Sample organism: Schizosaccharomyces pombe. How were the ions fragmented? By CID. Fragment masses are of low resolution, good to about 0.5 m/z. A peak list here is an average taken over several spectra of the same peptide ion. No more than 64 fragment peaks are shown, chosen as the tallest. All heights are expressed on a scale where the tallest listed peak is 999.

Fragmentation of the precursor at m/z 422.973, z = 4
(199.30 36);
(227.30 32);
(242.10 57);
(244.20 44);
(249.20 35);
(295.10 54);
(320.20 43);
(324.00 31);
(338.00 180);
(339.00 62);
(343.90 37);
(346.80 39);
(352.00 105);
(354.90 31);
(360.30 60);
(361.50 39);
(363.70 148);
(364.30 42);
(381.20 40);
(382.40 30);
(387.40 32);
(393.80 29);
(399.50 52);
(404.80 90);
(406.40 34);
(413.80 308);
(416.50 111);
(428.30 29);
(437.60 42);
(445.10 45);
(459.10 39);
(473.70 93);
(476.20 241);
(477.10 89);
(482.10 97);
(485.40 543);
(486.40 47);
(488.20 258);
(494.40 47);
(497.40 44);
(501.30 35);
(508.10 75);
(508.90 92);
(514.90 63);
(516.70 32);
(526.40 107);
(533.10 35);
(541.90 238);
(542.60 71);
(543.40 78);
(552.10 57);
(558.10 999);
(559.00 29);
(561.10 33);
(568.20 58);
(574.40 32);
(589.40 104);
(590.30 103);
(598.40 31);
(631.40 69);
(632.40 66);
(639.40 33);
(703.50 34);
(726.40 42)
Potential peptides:
1. QVEHIINESAAHGVGK, probability 99%
Modified residues: none
Elemental formula: C72H117N23O24
Monoisotopic mass: 1687.8642 Da
Organism: Schizosaccharomyces pombe
Residues the ladder does not order: Q1-V2, E3-I5, N7-E8, G13-K16
Peak annotations: y4 (360.30) | y8 2+ (363.70) | b8-NH3 2+ or b8-H2O 2+ (473.70) | b4-H2O or y10-H2O 2+ (476.20) | b8 2+ or y14-H2O 3+ (482.10) | y10 2+ (485.40) | y14 3+ (488.20) | y5 (497.40) | y11 2+ (541.90) | b5-H2O or y12-H2O 2+ (589.40) | y7 (639.40) | y8 (726.40)